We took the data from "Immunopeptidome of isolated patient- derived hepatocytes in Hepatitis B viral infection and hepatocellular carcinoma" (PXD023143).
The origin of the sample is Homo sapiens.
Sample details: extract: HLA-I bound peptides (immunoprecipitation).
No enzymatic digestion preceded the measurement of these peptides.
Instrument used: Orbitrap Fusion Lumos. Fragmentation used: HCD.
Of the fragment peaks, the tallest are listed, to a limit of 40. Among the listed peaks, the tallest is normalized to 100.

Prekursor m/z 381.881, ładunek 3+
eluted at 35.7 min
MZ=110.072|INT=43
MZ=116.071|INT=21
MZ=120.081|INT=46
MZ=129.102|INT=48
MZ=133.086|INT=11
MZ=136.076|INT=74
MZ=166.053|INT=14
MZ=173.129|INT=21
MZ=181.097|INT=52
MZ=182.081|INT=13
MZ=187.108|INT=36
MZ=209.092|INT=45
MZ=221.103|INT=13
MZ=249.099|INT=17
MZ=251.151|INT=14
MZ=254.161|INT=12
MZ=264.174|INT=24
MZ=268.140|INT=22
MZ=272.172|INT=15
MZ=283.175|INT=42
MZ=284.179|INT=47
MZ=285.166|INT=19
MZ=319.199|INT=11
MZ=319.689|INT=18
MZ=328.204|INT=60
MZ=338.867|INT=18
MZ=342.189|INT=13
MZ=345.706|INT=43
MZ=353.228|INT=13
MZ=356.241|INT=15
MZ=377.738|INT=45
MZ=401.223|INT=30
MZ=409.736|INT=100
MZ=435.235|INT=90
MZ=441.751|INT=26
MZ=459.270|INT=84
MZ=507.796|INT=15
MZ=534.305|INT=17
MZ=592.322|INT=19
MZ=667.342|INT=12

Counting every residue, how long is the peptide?
9 residues long.

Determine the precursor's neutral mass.
The value is 1142.621 Da, the product of (m/z − 1.00728) and 3.

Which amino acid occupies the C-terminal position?
Tyrosine (Y).

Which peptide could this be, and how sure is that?
EPVQRVPRY
How sure: 99%

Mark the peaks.
y1 182.081, y3 435.235, y4 534.305, y5^2 345.706, y6^2 409.736, y7^2 459.270, y8^2 507.796, y8^3 338.867, y6-NH3^2 401.223, b2-H2O 209.092, b5-H2O 592.322, internal PR 254.161, internal QR 285.166, internal RVP 353.228, imm(Y) 136.076